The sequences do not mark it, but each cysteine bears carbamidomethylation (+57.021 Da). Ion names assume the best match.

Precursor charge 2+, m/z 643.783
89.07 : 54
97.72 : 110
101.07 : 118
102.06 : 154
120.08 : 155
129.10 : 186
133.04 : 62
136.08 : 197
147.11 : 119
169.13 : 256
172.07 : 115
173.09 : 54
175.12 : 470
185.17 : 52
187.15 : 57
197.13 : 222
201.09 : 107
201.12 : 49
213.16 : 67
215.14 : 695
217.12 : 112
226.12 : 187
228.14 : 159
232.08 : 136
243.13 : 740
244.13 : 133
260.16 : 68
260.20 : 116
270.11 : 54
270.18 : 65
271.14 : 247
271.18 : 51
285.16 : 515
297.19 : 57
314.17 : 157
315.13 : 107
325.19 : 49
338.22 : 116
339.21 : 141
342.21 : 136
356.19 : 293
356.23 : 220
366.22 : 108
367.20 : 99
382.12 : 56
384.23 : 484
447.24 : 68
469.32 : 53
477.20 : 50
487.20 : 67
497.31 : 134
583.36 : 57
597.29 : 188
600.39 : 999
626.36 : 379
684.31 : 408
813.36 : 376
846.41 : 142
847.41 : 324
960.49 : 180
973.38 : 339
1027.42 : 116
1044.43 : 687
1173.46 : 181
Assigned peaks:
| m/z | ion |
|---|---|
| 175.12 | y1 |
| 597.29 | y5 |
| 684.31 | y6 |
| 813.36 | y7 |
| 973.38 | y8 |
| 487.20 | y8^2+ |
| 1044.43 | y9 |
| 1173.46 | y10 |
| 243.13 | b2 |
| 314.17 | b3 |
| 215.14 | a2 |
| 102.06 | immonium E |
| 120.08 | immonium F |
| 133.04 | immonium C(cam) |
Proposed sequence: IEACESGSMFR
Estimated probability: 99%
Modified residues: only the fixed ones | Formula: C52H83N15O19S2 | Theoretical neutral mass: 1285.5431 Da | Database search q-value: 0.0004 | Protein match: legumain (NEMVEDRAFT_v1g233595, A7STU6) | Location: 197-207 | Protein's organism: Nematostella vectensis | Order not shown by the fragments: G7-F10

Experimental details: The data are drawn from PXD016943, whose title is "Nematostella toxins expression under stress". Material from Nematostella vectensis was analysed. Sample details: material: whole polyps (3 females pooled); strain: North Carolina population; treatment: control (20 °C, normal conditions). The protease here was trypsin. Instrument = Q Exactive; fragmentation = HCD.